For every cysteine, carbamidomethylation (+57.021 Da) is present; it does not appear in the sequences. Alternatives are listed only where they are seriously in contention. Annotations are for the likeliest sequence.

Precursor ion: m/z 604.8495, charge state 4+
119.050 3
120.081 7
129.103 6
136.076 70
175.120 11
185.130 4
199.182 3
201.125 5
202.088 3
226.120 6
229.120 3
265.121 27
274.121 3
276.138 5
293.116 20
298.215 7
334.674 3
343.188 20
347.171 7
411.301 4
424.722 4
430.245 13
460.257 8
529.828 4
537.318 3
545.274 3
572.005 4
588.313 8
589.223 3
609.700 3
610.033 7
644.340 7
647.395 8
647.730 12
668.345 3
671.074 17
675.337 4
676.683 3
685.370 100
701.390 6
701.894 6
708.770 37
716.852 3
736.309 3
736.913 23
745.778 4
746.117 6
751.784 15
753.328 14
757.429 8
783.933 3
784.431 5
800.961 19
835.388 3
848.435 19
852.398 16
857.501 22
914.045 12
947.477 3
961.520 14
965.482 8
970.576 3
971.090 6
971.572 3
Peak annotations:
175.120 → y1+ +R
701.390 → y12++
736.913 → y13++ +A
800.961 → y14++ +K
857.501 → y15++ +L
572.005 → y15+++
914.045 → y16++ +I
609.700 → y16+++
647.395 → y17+++ +L
671.074 → y18+++ +A
708.770 → y19+++ +L
751.784 → y20+++ +E
293.116 → b2+ +YE
265.121 → a2+
185.130 → internal-LA
298.215 → internal-LAL
411.301 → internal-LALI
136.076 → imm. Y
647.730 → y17+++ isotope
701.894 → y12++ isotope
Hits:
  YELALILKAMQRPETAATLKR 0.99
Mods: none | Formula: C108H186N30O30S | Theoretical neutral mass: 2415.3672 Da | Precursor mass error: +0.7 ppm | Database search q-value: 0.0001 | Neutral mass: 2415.369 Da | Residues the ladder does not order: M10-K20
Likely co-fragmented peptide: FQAEGGYVLYPQIGDR (3+), giving b2+ 276.138, y3+ 347.171, y4+ 460.257, y5+ 588.313, y6+ 685.370, b7+ 753.328, y7+ 848.435, b8+ 852.398, y8+ 961.520, b9+ 965.482

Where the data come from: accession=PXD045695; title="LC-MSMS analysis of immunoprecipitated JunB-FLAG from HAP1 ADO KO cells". Taxonomy: Homo sapiens. Recorded for this sample: strain: HAP1; material: cells; genotype: ADO knockout, transfected with JUNB-FLAG plasmid; health: chronic myelogenous leukemia derived cell line; treatment: non-targeting control siRNA; dose: 25 nM siRNA; medium: IMDM; extract: JUNB-FLAG immunoprecipitation (Flag-Trap), Arg-C digest. Acquisition details: instrument Orbitrap Eclipse, fragmentation HCD.